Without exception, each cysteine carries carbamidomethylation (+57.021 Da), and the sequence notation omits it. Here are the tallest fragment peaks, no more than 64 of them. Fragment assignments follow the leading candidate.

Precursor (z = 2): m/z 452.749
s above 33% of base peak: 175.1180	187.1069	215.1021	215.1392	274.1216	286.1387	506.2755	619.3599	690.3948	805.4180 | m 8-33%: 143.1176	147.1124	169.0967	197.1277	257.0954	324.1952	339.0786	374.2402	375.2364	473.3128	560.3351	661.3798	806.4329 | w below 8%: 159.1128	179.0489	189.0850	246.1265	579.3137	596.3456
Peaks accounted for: {"175.12": "y1", "187.11": "a2", "215.10": "b2", "286.14": "b3", "375.24": "y3", "506.28": "y4", "619.36": "y5", "690.39": "y6", "805.42": "y7"}
Putative peptide: VDALMSLR
Match confidence: confident, 99%
Mods: none; Formula: C38H69N11O12S; Calculated mass: 903.4848 Da; Intensity explained: 64%; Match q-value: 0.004; Protein match: Propionyl-CoA carboxylase beta chain, mitochondrial (pccb-1, Q20676); Protein's organism: Caenorhabditis elegans; Measured neutral mass: 903.483 Da; Residues whose order the peaks leave open: S6-L7

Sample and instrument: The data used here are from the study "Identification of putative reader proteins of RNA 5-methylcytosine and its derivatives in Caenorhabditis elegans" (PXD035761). Taxonomy: Caenorhabditis elegans. Recorded for this sample: material: whole worm lysate, RNA bait pulldown; time: gravid adult; medium: NGM plates with E. coli HB101. Protein digestion was performed with trypsin. Mass spectrometer used: Q Exactive. Charge deconvolution was applied to those fragments whose charge was readable.